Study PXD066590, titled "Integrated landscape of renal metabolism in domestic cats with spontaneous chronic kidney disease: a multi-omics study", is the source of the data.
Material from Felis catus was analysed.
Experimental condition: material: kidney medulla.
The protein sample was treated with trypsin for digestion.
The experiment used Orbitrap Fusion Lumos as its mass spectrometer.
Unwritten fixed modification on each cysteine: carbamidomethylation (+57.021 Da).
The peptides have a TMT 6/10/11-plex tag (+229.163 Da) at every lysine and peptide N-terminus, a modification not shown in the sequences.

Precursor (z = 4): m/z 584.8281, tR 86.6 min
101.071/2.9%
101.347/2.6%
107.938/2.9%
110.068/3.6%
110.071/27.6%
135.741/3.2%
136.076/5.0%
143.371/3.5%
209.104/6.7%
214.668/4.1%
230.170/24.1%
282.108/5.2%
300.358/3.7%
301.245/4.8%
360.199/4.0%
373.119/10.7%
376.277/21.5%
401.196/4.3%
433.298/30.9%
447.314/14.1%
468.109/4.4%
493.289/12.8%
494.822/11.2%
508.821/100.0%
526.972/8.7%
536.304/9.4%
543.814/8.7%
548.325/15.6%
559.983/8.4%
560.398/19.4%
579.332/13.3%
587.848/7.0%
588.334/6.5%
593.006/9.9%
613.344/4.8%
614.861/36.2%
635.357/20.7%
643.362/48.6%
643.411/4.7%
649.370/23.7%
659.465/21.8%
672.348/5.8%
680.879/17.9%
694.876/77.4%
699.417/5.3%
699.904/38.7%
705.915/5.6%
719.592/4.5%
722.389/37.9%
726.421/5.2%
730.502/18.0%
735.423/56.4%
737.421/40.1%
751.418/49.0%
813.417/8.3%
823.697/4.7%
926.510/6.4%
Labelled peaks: y1 +K 376.277, y2 +G 433.298, y3 +D 548.325, y4 +S 635.357, y5 +S 722.389, y11^3 559.983, b4 588.334, b6^2 +AK 508.821, b8^2 +PD 614.861, b9^2 +C 694.876, b10^2 +I 751.418, a1 301.245, PDC internal 373.119, tag ion 230.170
Sequence: VGAMAKPDCIISSDGK [0.99]
Mods: only the fixed ones
Chemical formula: C92[13C]12H177N22[15N]3O30S2
Monoisotopic mass: 2335.2848 Da
Error: -0.7 ppm
Intensity explained: 46%
Bond coverage: 11 of 15
Neutral mass: 2335.283 Da